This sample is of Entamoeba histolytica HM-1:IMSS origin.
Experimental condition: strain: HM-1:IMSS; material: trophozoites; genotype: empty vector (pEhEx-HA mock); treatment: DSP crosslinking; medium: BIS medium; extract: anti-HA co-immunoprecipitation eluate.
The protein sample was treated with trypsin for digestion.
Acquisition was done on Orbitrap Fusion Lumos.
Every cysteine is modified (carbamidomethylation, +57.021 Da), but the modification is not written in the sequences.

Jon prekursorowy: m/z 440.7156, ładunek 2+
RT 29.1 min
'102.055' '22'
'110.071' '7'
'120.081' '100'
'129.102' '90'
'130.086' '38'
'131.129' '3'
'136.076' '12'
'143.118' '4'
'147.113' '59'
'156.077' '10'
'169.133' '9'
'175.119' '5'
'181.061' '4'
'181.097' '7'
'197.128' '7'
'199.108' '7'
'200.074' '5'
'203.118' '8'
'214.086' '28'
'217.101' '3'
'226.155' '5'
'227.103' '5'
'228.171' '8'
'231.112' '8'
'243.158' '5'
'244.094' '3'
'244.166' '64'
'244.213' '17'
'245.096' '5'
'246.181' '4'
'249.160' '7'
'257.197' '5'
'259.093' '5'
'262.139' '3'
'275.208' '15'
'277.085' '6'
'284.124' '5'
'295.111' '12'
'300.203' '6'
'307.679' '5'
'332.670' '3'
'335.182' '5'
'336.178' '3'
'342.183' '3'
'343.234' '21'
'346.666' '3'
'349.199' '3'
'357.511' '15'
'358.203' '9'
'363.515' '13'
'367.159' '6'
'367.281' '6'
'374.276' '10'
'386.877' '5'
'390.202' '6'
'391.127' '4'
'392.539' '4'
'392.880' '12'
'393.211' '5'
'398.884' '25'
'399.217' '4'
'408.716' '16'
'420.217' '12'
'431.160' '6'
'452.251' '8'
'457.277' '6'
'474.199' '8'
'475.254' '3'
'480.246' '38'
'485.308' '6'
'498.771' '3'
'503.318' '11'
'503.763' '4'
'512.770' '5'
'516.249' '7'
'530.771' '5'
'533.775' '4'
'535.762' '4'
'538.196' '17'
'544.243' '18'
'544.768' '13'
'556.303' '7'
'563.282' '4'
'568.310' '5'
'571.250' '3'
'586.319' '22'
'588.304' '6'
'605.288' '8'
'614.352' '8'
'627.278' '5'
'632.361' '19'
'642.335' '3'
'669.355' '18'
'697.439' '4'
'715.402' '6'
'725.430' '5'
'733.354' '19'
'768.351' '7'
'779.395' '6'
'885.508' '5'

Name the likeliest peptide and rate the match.
1. FM(ox)ENPVK	0.99

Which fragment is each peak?
* 120.08 = Imm-F
* 129.10 = y1-H2O
* 147.11 = y1
* 130.09 = y1-NH3
* 102.06 = Imm-E
* 586.32 = y5
* 343.23 = y3
* 733.35 = y6
* 669.36 = y6-CH4SO
* 538.20 = b4
* 408.72 = p-CH4SO++
* 295.11 = b2
* 474.20 = b4-CH4SO
* 228.17 = y2-H2O
* 231.11 = b2-CH4SO
* 457.28 = y4
* 568.31 = y5-H2O
* 246.18 = y2
* 391.13 = int. M(ox)EN
* 571.25 = b5-CH4SO
Probable co-eluting peptide: M(ox)PEGLM(ox)EEVKK [z=3] - b2 245.10, y2 275.21, y3 374.28, b4 431.16, y4 503.32, b5 544.24, y5 632.36, y6 779.40